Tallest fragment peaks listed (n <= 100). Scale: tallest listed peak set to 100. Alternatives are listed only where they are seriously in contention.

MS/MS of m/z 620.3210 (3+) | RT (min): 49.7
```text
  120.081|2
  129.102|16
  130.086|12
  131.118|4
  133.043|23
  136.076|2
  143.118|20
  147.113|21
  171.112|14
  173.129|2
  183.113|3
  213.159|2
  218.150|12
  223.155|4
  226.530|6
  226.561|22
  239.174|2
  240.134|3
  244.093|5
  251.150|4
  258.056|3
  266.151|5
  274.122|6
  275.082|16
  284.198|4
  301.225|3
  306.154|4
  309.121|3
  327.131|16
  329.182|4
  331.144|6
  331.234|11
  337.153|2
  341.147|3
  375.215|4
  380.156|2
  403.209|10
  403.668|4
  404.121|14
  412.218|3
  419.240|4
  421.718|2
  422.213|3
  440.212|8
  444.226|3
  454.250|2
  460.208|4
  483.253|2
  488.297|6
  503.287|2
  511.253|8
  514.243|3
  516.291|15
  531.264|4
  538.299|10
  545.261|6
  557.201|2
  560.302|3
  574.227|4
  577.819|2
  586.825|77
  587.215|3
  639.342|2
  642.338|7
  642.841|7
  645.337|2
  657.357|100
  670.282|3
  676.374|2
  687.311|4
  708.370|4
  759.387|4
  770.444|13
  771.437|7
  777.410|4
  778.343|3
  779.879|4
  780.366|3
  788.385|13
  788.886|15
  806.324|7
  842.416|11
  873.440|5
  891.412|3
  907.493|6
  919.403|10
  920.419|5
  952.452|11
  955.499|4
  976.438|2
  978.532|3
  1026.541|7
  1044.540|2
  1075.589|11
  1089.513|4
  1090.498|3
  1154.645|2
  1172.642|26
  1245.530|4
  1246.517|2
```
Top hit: LGIC(cam)NEPPAHIPGGDLAK
Confidence: 0.99
Formula: C81H131N23O25S | Calculated monoisotopic mass: 1857.9407 Da | Bond coverage: 15 of 17
Fragment matches:
m/z 129.102: y1-H2O
m/z 130.086: y1-NH3
m/z 133.043: immonium C(cam)
m/z 143.118: a2
m/z 147.113: y1
m/z 171.112: b2
m/z 218.150: y2
m/z 223.155: HI-CO internal
m/z 244.093: NE internal
m/z 251.150: HI internal
m/z 266.151: PPA internal
m/z 274.122: IC(cam) internal
m/z 275.082: C(cam)N internal
m/z 284.198: b3
m/z 306.154: PAH internal
m/z 327.131: PGGD internal
m/z 329.182: y7^2
m/z 331.144: GIC(cam) internal
m/z 331.234: y3
m/z 341.147: NEP internal
m/z 403.209: PPAH internal
m/z 404.121: C(cam)NE internal
m/z 419.240: PAHI internal
m/z 440.212: PGGDL internal
m/z 444.226: b4
m/z 454.250: y9^2
m/z 503.287: y5
m/z 511.253: PGGDLA internal
m/z 516.291: PPAHI internal
m/z 538.299: y11^2
m/z 545.261: b10^2
m/z 560.302: y6
m/z 577.819: y12-H2O^2
m/z 586.825: y12^2
m/z 639.342: y7-H2O
m/z 642.338: y13-H2O^2
m/z 642.841: y13-NH3^2
m/z 657.357: y7
m/z 670.282: b6-NH3
m/z 687.311: b6
m/z 708.370: y14^2
m/z 770.444: y8
m/z 779.879: y15-NH3^2
m/z 788.385: y15^2
m/z 788.886: y15^2 isotope
m/z 873.440: y17^2
m/z 907.493: y9
m/z 952.452: b9
m/z 978.532: y10
m/z 1075.589: y11
m/z 1089.513: b10
m/z 1154.645: y12-H2O
m/z 1172.642: y12

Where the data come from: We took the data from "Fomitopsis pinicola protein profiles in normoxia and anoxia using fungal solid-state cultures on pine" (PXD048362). The material is from Fomitopsis pinicola. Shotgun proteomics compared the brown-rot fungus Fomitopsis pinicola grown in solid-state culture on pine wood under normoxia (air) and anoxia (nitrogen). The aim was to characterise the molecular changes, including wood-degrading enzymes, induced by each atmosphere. The peptides result from digestion with trypsin. Data were collected on Orbitrap Exploris 480.